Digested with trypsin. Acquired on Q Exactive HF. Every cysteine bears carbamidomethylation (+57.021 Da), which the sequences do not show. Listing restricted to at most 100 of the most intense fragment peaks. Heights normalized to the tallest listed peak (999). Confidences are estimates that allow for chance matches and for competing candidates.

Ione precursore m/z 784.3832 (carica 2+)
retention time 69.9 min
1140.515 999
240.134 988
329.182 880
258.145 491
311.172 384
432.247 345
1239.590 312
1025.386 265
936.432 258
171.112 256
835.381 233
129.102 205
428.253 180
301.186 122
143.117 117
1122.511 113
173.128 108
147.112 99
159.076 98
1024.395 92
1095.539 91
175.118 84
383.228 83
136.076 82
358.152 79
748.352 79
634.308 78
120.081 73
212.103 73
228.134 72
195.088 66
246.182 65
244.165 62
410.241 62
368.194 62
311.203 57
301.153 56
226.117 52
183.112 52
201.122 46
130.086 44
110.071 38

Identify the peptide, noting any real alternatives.
GTVAVGFTSNSDGEVK, 99%

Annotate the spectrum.
ion	m/z
imm. F	120.081
y1-H2O	129.102
y1-NH3	130.086
int(VA-CO)	143.117
y1	147.112
b2	159.076
int(VA)	171.112
int(AVG)	228.134
b3-H2O	240.134
y2	246.182
b3	258.145
a4	301.186
b4-H2O	311.172
b4	329.182
b5-H2O	410.241
b5	428.253
y4	432.247
y6	634.308
y7	748.352
y8	835.381
y9	936.432
y11-H2O	1122.511
y11	1140.515
y12	1239.590

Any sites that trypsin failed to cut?
None.

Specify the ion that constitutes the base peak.
m/z 1140.515 is labelled y11, which refers to the last 11 residues (GFTSNSDGEVK), charge 1+.